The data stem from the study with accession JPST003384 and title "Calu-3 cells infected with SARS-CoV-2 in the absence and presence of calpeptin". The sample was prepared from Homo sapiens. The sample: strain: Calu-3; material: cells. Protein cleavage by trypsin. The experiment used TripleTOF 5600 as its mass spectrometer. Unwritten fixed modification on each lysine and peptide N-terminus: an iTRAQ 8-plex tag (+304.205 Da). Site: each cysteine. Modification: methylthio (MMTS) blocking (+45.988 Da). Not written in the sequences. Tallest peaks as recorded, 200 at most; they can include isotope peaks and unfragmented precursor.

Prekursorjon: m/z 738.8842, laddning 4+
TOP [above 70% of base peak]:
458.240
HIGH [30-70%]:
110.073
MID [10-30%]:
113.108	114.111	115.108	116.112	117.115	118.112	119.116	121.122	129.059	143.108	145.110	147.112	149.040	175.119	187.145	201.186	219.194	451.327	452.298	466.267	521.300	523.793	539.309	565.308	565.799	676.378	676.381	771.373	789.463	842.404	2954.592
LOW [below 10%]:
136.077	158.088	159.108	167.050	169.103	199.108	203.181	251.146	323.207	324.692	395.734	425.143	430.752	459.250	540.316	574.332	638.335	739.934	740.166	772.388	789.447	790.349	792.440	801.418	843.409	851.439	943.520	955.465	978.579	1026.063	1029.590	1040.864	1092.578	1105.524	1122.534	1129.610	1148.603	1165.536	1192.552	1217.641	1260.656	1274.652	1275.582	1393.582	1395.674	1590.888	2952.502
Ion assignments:
m/z 175.12: y1 +R
m/z 458.24: y4 +PAD
m/z 771.37: y7 +PTD
m/z 842.40: y8 +A
m/z 539.31: b2 +FS
m/z 676.38: b3 +H
m/z 789.46: b4 +L
m/z 430.75: b5²⁺ +A
m/z 466.27: b6²⁺ +A
m/z 523.79: b7²⁺ +D
m/z 801.42: b13²⁺
m/z 521.30: b2-H2O
m/z 1129.61: b8-H2O
m/z 565.31: b8-H2O²⁺
m/z 792.44: b13-H2O²⁺
m/z 199.11: PT internal
m/z 110.07: H immonium
m/z 113.11: reporter ion
m/z 114.11: reporter ion
m/z 115.11: reporter ion
m/z 116.11: reporter ion
m/z 117.12: reporter ion
m/z 118.11: reporter ion
m/z 119.12: reporter ion
m/z 121.12: reporter ion
m/z 540.32: b2 M+1
m/z 843.41: y8 M+1
Top candidate: FSHLAADTIINGGATSHLAPTDPADR, probability 0.90
Modified residues: only the fixed ones
Formula: C121[13C]7H202N37[15N]O42
Monoisotopic mass: 2951.5044 Da
Precursor error: +1.1 ppm
Matched intensity: 56%
Taxon: Homo sapiens
Precursor neutral mass: 2951.508 Da